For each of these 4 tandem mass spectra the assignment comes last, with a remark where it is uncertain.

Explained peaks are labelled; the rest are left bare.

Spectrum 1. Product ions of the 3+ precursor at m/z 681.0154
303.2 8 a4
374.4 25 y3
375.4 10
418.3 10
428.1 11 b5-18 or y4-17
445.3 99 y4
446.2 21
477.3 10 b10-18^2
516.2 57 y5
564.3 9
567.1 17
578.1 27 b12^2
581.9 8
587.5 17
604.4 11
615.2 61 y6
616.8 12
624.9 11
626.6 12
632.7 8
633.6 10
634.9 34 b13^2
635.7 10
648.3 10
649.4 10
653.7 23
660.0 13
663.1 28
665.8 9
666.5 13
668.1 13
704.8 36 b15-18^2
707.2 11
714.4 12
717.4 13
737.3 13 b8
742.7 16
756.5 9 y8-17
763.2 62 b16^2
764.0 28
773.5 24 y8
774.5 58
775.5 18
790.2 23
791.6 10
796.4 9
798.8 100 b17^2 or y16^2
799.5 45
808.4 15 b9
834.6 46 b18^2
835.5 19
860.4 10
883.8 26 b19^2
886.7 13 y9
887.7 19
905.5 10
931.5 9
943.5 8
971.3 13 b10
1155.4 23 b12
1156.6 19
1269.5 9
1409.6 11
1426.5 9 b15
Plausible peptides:
#1 GSADDGYAAYLAISAVAAVQK 99%
Modified residues: none | Share of listed intensity explained: 53% | Bond coverage: 10 of 20

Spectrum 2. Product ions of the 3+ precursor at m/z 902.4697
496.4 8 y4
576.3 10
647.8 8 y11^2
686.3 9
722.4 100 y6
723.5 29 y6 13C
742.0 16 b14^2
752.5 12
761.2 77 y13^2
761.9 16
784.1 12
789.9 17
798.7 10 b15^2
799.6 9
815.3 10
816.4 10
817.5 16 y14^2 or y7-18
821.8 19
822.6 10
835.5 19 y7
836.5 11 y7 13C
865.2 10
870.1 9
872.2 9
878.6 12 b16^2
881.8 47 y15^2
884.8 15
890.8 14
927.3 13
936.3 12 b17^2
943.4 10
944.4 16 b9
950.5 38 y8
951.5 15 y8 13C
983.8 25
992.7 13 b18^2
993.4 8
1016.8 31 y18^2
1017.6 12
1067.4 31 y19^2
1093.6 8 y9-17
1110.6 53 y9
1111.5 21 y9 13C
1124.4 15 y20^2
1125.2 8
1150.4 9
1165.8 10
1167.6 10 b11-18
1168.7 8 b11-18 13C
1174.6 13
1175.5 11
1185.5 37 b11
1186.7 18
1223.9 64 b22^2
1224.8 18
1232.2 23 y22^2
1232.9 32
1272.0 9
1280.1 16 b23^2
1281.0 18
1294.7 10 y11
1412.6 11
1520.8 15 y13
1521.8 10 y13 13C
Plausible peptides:
#1 IEDTNTGNVKIPEAIC(cam)DIPEHVIK 99%
Modified residues: carbamidomethylation on C16 | Share of listed intensity explained: 66% | Bond coverage: 15 of 23

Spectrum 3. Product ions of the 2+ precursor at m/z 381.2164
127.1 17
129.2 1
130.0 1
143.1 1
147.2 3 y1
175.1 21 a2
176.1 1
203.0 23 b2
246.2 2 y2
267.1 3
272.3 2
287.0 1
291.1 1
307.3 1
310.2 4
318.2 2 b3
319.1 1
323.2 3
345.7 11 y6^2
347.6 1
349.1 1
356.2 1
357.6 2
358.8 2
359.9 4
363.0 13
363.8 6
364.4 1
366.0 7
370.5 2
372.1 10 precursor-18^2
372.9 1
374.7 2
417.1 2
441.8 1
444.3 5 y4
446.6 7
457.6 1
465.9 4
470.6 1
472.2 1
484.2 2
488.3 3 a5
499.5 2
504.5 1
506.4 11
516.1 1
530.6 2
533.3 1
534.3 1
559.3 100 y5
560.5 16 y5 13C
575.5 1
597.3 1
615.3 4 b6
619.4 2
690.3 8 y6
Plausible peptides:
#1 AMDVVVK 99%
Modified residues: none | Share of listed intensity explained: 62% | Bond coverage: 5 of 6

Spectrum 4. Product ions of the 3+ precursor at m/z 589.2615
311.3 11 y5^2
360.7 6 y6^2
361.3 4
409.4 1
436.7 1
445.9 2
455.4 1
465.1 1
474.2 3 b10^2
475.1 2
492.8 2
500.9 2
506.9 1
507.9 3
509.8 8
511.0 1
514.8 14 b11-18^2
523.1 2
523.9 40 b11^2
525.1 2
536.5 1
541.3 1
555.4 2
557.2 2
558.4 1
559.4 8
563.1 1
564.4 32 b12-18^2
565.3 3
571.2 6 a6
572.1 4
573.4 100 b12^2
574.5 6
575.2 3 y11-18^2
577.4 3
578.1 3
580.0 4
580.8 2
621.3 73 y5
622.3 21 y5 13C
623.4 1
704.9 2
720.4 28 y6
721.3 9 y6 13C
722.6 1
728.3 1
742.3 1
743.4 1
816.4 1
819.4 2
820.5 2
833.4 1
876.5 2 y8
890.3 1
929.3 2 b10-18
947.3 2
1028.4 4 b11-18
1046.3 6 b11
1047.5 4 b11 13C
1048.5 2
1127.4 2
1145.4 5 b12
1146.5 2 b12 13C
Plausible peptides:
#1 EGMHSGM(ox)SGGVVPDSFR 50%
#2 EGM(ox)HSGMSGGVVPDSFR 45%
The peaks do not settle the modification site.

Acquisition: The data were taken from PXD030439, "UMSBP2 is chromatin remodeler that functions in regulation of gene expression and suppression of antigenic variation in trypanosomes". Biological source: Trypanosoma brucei. Recorded for this sample: material: cell lysate; treatment: affinity pull-down with TbUMSBP2 bait; extract: high-salt eluate, SDS-PAGE gel band, tryptic digest. The protein sample was treated with trypsin for digestion. Instrument: LTQ Orbitrap, CID. Low-resolution MS/MS; allow 0.5 m/z on fragment masses.